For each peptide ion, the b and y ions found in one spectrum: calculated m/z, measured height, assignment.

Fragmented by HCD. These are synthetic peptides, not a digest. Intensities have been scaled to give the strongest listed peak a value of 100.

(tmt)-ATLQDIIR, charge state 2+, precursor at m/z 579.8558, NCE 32
175.119	35	y1
301.207	10	b1
401.287	50	y3
515.339	10	b3
643.398	5	b4
757.457	5	y6
758.425	100	b5
858.504	15	y7
871.509	35	b6
984.593	20	b7

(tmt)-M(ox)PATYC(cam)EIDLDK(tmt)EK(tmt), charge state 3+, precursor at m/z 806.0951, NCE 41
376.276	66	y1
377.206	38	b1
431.792	100	y3^2
489.305	5	y4^2
505.318	29	y2
545.847	65	y5^2
603.361	9	y6^2
646.343	7	b4
659.903	10	y7^2
724.424	7	y8^2
804.439	11	y9^2
809.406	5	b5
862.576	26	y3
885.971	13	y10^2
972.013	4	y12^2
977.603	11	y4
1020.540	18	y13^2
1090.687	9	y5
1205.714	12	y6
1318.798	4	y7
1447.841	4	y8

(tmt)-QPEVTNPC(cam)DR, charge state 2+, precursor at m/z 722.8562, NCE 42
175.119	72	y1
290.146	7	y2
358.229	100	b1
450.177	2	y3
547.229	27	y4
584.324	24	b3
661.272	7	y5
683.393	11	b4
762.320	8	y6
784.440	9	b5
861.388	12	y7
898.483	9	b6
990.431	4	y8
1087.484	30	y9
1270.594	2	b9

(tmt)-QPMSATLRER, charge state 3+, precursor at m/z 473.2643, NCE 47
175.119	28	y1
287.177	1	y4^2
304.162	7	y2
358.229	100	b1
373.219	1	y6^2
416.735	1	y7^2
455.282	5	b2
460.263	1	y3
482.256	2	y8^2
530.782	5	y9^2
586.322	7	b3
673.354	5	b4
744.391	2	b5
745.432	2	y6
832.464	2	y7
963.504	1	y8

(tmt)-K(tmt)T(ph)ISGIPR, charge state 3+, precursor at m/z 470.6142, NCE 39
175.119	100	y1
272.172	68	y2
294.218	73	b1^2
384.725	30	b2^2
441.267	5	b3^2
442.277	35	y4
484.783	4	b4^2
513.293	9	b5^2
529.309	87	y5
642.393	62	y6

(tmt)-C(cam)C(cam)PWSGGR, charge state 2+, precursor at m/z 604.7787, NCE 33
175.119	65	y1
289.162	14	y3
376.194	17	y4
390.201	68	b1
550.232	100	b2
647.284	7	b3
659.326	71	y6
819.357	57	y7
833.364	61	b4
920.396	50	b5
977.417	19	b6
1034.439	32	b7

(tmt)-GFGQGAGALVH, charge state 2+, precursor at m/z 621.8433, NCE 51
156.077	100	y1
255.145	5	y2
287.192	17	b1
434.260	16	b2
491.282	23	b3
619.340	23	b4
676.362	47	b5
747.399	25	b6
804.420	32	b7
875.457	4	b8

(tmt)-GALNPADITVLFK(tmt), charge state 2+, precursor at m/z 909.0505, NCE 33
287.192	9	b1
358.229	39	b2
376.276	55	y1
471.313	50	b3
523.344	30	y2
585.356	100	b4
636.428	46	y3
682.409	9	b5
735.497	21	y4
753.446	12	b6
836.544	32	y5
868.473	71	b7
949.628	45	y6
981.557	11	b8
1082.604	9	b9
1181.673	14	b10
1232.745	75	y9
1346.788	23	y10
1459.872	9	y11

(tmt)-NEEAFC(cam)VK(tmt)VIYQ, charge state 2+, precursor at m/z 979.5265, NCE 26
310.140	4	y2
344.213	7	b1
473.256	11	b2
602.298	13	b3
673.335	8	b4
718.884	26	b8^2
768.418	53	b9^2
820.404	7	b5
824.960	100	b10^2
879.550	8	y5
906.492	86	b11^2
1079.503	4	b7
1138.649	2	y7
1285.718	3	y8
1356.755	5	y9

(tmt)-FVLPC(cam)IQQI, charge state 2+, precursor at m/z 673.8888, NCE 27
260.160	32	y2
377.239	4	b1
388.219	8	y3
476.307	12	b2
589.391	100	b3
758.387	14	y6
846.474	62	b5
959.559	62	b6
1087.617	51	b7

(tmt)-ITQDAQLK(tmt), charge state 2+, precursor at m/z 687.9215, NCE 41
343.254	58	b1
376.276	82	y1
444.302	28	b2
489.360	43	y2
572.361	18	b3
617.418	25	y3
687.387	100	b4
688.456	62	y4
758.425	32	b5
803.482	18	y5
886.483	53	b6
931.541	14	y6
999.567	8	b7
1032.589	40	y7

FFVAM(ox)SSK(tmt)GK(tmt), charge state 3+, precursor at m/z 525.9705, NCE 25
295.144	46	b2
376.276	17	y1
394.213	17	b3
395.781	8	y3^2
433.297	21	y2
439.297	12	y4^2
465.250	4	b4
482.813	42	y5^2
556.331	50	y6^2
572.307	4	b8^2
591.849	100	y7^2
641.384	96	y8^2
714.918	4	y9^2

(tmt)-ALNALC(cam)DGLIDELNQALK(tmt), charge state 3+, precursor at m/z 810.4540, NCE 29
301.207	4	b1
376.276	100	y1
414.291	7	b2
489.360	97	y2
528.334	9	b3
560.397	76	y3
580.330	4	y8^2
599.371	24	b4
636.872	4	y9^2
688.456	36	y4
712.456	72	b5
802.498	64	y5
872.486	21	b6
915.582	20	y6
987.513	22	b7
1044.535	91	b8
1157.619	80	b9
1159.652	44	y8
1270.703	32	b10
1272.736	14	y9
1385.730	14	b11
1514.772	14	b12
1627.856	7	b13

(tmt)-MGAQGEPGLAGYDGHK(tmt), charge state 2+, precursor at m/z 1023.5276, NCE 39
361.211	32	b1
376.276	63	y1
418.232	29	b2
489.269	39	b3
513.335	20	y2
570.356	100	y3
617.328	36	b4
622.335	5	y10^2
674.349	33	b5
685.383	17	y4
803.392	76	b6
848.446	7	y5
900.445	6	b7
905.468	23	y6
957.466	12	b8
976.505	18	y7
1070.550	13	b9
1089.589	6	y8
1141.587	8	b10
1146.610	4	y9
1198.609	3	b11
1243.663	40	y10
1429.727	4	y12
1476.699	9	b13